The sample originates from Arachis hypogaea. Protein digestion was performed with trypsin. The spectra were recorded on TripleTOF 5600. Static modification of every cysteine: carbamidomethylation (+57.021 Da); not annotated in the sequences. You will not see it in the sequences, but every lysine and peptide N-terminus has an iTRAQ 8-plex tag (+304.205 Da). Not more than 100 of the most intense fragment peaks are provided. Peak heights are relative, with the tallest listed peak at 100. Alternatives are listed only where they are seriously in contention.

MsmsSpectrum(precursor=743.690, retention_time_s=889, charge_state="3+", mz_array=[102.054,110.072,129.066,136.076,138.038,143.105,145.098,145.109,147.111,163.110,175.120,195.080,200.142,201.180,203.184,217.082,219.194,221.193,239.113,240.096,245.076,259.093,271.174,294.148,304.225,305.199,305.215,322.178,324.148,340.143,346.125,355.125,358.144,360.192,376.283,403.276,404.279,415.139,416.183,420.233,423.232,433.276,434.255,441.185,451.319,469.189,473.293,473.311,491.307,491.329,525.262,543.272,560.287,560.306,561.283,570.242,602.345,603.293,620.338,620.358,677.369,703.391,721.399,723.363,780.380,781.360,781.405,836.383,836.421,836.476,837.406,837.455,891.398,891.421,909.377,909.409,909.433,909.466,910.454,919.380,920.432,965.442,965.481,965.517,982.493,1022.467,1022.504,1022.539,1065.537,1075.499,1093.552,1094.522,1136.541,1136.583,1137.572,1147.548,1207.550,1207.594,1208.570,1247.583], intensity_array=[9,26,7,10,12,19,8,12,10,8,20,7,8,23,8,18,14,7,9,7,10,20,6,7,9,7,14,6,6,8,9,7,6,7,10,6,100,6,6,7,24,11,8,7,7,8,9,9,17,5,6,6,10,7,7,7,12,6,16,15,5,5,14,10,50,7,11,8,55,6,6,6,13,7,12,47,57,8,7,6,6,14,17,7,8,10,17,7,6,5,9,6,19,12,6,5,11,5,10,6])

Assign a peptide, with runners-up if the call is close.
VSETDEQNIEGYHTFR - 99%

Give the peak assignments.
imm(E) 102.054, imm(H) 110.072, imm(Y) 136.076, y1 175.120, int SE 217.082, int HT 239.113, int DE 245.076, cleaved tag 305.215, int ETD 346.125, a1 376.283, b1 404.279, y3 423.232, b2-18 473.311, b2 491.307, y4-17 543.272, y4 560.287, b3-18 602.345, b3 620.358, b4-18 703.391, b4 721.399, y5 723.363, y6 780.380, b5 836.421, y7-18 891.421, y7 909.433, b6 965.481, y8 1022.504, a7 1065.537, b7 1093.552, y9 1136.541, b8 1207.594, y10-17 1247.583

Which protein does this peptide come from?
Diacylglycerol kinase (Ahy_A08g039720, A0A445BX33), residues 214 to 229.

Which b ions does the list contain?
b1, b2, b3, b4, b5, b6, b7 and b8.

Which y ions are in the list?
y1, y3, y4, y5, y6, y7, y8 and y9.

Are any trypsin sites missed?
None were missed.